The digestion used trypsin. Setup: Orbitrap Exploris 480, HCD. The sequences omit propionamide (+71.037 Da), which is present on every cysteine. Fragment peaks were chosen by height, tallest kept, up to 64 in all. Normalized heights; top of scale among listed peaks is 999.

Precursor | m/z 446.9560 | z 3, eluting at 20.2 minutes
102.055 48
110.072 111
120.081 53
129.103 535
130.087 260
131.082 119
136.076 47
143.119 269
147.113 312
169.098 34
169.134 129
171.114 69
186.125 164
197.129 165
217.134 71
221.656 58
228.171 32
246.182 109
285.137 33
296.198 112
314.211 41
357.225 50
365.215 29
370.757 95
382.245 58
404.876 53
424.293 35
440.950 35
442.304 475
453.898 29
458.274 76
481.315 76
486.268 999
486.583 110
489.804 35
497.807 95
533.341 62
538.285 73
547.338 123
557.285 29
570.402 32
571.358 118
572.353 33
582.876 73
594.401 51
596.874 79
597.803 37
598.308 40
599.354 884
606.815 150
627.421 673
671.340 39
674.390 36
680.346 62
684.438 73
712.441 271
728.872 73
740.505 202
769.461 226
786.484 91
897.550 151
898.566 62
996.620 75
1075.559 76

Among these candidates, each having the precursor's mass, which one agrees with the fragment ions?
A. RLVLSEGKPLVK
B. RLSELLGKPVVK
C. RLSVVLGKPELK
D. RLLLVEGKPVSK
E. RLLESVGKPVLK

RLSELLGKPVVK (B).

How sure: secure
Fragment matches: b4 (486.268) | b5 (599.354) | y6 (627.421) | y1-18 (129.103) | y4 (442.304) | y1 (147.113) | b6 (712.441) | internal LG-28 (143.119) | y1-17 (130.087) | b7 (769.461) | y7 (740.505) | internal PV (197.129) | internal GK (186.125) | b8 (897.550) | internal PV-28 (169.134) | b10^2+ (547.338) | a5 (571.358) | internal PVV (296.198) | y2 (246.182) | y7^2+ (370.757) | b9^2+ (497.807) | b11^2+ (596.874) | a4 (458.274) | a6 (684.438) | y11-18^2+ (582.876) | internal LG (171.114) | internal GKPV (382.245) | y4^2+ (221.656) | b3 (357.225) | imm. E (102.055) | y6^2+ (314.211) | y4-18 (424.293) | precursor-18^3+ (440.950) | y5 (570.402) | y2-18 (228.171)